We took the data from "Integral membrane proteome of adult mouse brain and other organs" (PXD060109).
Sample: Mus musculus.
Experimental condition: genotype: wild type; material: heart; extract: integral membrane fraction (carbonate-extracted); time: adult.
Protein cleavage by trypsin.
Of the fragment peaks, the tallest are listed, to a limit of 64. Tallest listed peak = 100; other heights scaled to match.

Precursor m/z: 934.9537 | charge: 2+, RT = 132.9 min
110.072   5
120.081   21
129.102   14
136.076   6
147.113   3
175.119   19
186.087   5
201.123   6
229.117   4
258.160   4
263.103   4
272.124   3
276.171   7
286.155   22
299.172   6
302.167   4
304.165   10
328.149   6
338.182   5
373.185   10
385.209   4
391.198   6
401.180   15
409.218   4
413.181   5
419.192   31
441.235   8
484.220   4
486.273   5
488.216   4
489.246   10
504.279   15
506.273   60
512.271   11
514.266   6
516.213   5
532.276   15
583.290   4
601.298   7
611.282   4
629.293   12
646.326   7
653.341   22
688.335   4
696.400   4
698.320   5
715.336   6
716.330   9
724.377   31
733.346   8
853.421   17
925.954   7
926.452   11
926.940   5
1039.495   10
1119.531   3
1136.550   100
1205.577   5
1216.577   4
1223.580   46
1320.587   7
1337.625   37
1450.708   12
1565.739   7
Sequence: (fo)-KFDLNSPWEAFPAYR
ID confidence: 65%
Could also be: K(fo)FDLNSPWEAFPAYR (20%); another sequence or form (15%)
Localization is not certain.
Protein: NADH dehydrogenase [ubiquinone] iron-sulfur protein 3, mitochondrial (Ndufs3, Q9DCT2); Protein's organism: Mus musculus; Neutral mass: 1867.893 Da
Labelled peaks, taking the likeliest candidate: {"120.081": "Imm-F", "129.102": "a1", "136.076": "Imm-Y", "175.119": "y1", "201.123": "internal-DL-CO", "229.117": "internal-DL", "263.103": "internal-FD", "276.171": "a2", "286.155": "b2-H2O", "304.165": "b2", "338.182": "y2", "391.198": "a3", "401.180": "b3-H2O", "409.218": "y3", "413.181": "internal-PWE", "419.192": "b3", "484.220": "internal-PWEA", "489.246": "y4-NH3", "504.279": "a4", "506.273": "y4", "514.266": "b4-H2O", "532.276": "b4", "629.293": "b5-NH3", "646.326": "b5", "653.341": "y5", "715.336": "b6-H2O", "716.330": "b6-NH3", "724.377": "y6", "733.346": "b6", "853.421": "y7", "925.954": "prec-H2O 2+", "926.452": "prec-H2O 2+ iso1", "1039.495": "y8", "1119.531": "y9-NH3", "1136.550": "y9", "1205.577": "y10-H2O", "1223.580": "y10", "1320.587": "y11-NH3", "1337.625": "y11", "1450.708": "y12", "1565.739": "y13"}